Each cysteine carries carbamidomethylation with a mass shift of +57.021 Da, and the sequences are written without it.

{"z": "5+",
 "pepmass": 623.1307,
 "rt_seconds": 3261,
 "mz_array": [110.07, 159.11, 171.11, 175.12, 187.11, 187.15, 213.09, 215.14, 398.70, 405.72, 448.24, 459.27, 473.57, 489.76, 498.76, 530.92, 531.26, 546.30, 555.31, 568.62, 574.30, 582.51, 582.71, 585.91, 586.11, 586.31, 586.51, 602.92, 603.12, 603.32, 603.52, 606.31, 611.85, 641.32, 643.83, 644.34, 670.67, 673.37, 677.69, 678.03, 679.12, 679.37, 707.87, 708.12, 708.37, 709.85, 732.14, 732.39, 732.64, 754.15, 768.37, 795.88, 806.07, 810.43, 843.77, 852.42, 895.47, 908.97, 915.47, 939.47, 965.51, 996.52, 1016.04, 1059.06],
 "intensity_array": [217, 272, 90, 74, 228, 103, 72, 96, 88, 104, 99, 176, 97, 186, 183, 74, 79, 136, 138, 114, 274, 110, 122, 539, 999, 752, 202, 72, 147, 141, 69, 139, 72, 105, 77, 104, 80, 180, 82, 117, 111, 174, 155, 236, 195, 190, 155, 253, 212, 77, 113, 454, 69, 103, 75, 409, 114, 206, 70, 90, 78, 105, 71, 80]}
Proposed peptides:
#1 VSPDGTRTPAVTLLLGDHGWVEHVDNGIR | 99%
Intensity explained: 60%; Organism: Homo sapiens; Measured neutral mass: 3110.617 Da
Peaks accounted for: 175.12 = y1 +R; 459.27 = y4 +NGI; 574.30 = y5 +D; 673.37 = y6 +V; 810.43 = y7 +H; 405.72 = y7 2+; 939.47 = y8 +E; 641.32 = y11 2+ +GWV; 709.85 = y12 2+ +H; 473.57 = y12 3+; 795.88 = y14 2+ +GD; 530.92 = y14 3+; 852.42 = y15 2+ +L; 568.62 = y15 3+; 908.97 = y16 2+ +L; 606.31 = y16 3+; 965.51 = y17 2+ +L; 1016.04 = y18 2+ +T; 677.69 = y18 3+; 585.91 = y27 5+; 187.11 = b2 +VS; 398.70 = b8-H2O 2+; 159.11 = a2; 110.07 = imm. H; 531.26 = y14 3+ M+1; 586.11 = y27 5+ M+1; 586.31 = y27 5+ M+2; 586.51 = y27 5+ M+3; 678.03 = y18 3+ M+1

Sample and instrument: This one is from Homo sapiens. Enzyme used for proteolysis: trypsin. Frag. method: HCD.